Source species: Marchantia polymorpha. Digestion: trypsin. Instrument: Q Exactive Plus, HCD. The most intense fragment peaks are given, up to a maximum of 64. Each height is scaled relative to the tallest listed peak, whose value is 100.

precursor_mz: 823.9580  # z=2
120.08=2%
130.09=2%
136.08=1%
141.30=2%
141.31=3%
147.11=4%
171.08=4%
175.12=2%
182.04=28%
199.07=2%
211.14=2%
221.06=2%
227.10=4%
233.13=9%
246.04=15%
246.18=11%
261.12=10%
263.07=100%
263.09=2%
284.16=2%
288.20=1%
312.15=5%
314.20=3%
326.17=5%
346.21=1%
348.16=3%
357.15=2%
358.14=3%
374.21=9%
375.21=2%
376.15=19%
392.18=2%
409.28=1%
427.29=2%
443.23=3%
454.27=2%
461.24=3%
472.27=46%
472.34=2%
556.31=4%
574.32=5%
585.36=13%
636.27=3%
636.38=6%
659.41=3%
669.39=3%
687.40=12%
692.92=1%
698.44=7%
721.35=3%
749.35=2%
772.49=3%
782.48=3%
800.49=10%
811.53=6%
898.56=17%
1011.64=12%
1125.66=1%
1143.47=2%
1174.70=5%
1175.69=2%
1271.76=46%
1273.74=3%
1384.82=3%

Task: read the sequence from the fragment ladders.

Charge 2+ and m/z 823.9580 put the neutral mass of the precursor at 1645.901 Da.

Reading the y ions from the C-terminus, with water plus a proton (19.018) as the start:
y1 147.11: +128.09 = K
y2 246.18: +99.07 = V
y4 472.27: +226.09 = maybe E + P; order not shown
y5 585.36: +113.09 = L/I
y6 698.44: +113.08 = L/I
y7 811.53: +113.09 = L/I
y8 898.56: +87.03 = S
y9 1011.64: +113.08 = L/I
y10 1174.70: +163.06 = Y
y11 1271.76: +97.06 = P
Whole peptide (MH+) minus the last y ion: 375.15 = an unassigned stretch

b-ion ladder, read starting at the N-terminus, from a single proton (1.007):
b2 263.07: +262.06 = maybe D + M(+15.99), or M + M; order not shown
b3 376.15: +113.08 = L/I
b5 636.27: +260.12 = maybe L/I + M(+15.99), or P + Y; order not shown
b6 749.35: +113.08 = L/I

Putting the steps together: [262.06 Da]LPYLSLLL[226.09 Da]VK. This is not a full sequence. Any L could be I.

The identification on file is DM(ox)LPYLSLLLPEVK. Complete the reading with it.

DM(ox) weighs 262.062, for the gap of 262.06.
PE weighs 226.095, for the gap of 226.09.
Calculated mass 1645.900 Da; observed 1645.901 Da.

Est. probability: 99%
What each peak is: y1-NH3 at 130.09, imm Y at 136.08, y1 at 147.11, b2-CH4SO at 199.07, int(LP) at 211.14, int(PE) at 227.10, int(PY-CO) at 233.13, y2 at 246.18, int(PY) at 261.12, b2 at 263.07, b3-CH4SO at 312.15, int(LSL) at 314.20, int(PEV) at 326.17, a3 at 348.16, b3-H2O at 358.14, int(LPY) at 374.21, b3 at 376.15, int(LSLL) at 427.29, y4-H2O at 454.27, int(PYLS) at 461.24, y4 at 472.27, int(PYLSL) at 574.32, y5 at 585.36, b5 at 636.27, y11^2 at 636.38, int(PYLSLL) at 687.40, y12^2 at 692.92, y6 at 698.44, a6 at 721.35, b6 at 749.35, y7 at 811.53, y8 at 898.56, y9 at 1011.64, y10 at 1174.70, y11 at 1271.76